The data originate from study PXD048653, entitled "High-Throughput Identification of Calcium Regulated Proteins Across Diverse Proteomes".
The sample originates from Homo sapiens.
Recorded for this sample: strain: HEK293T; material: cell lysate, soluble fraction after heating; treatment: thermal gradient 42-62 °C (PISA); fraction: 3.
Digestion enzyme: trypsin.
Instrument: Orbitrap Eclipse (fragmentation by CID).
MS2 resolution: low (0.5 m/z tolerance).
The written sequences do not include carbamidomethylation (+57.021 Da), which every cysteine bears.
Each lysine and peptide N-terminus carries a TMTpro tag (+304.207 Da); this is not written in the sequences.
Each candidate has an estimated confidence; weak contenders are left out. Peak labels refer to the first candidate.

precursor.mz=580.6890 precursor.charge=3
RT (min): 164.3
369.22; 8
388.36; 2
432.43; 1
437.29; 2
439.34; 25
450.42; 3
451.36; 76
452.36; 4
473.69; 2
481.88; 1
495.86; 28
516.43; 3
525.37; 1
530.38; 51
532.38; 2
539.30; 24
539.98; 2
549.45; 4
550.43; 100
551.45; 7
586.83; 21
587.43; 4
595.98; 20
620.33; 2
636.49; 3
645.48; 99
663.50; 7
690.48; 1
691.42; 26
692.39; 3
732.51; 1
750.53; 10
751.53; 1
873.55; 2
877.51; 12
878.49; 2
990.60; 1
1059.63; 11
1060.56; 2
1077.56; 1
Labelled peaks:
* 451.36 = y1 +K
* 550.43 = y2 +V
* 663.50 = y3 +L
* 750.53 = y4 +S
* 691.42 = b4
* 877.51 = b5 +W
* 439.34 = b5++
* 990.60 = b6 +L
* 495.86 = b6++
* 539.30 = b7++ +S
* 595.98 = b8++ +L
* 532.38 = y2-H2O
* 516.43 = y6-H2O++
* 1059.63 = b7-H2O
* 530.38 = b7-H2O++
* 586.83 = b8-H2O++
* 636.49 = b9-H2O++
* 645.48 = b9++ or y3-H2O
* 452.36 = y1 13C
* 551.45 = y2 13C
* 692.39 = b4 13C
* 751.53 = y4 13C
* 878.49 = b5 13C
* 1060.56 = b7-H2O 13C
Rank 1: DSLAWLSLVK - 99%
Modifications: only the fixed ones
Formula: C69[13C]14H136N14[15N]4O21
Mass error: -1.5 ppm
Matched intensity: 93%
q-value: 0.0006
Protein: Deoxyribose-phosphate aldolase (DERA, Q9Y315)
Precursor neutral mass: 1739.045 Da
Residues whose order the peaks leave open: D1-A4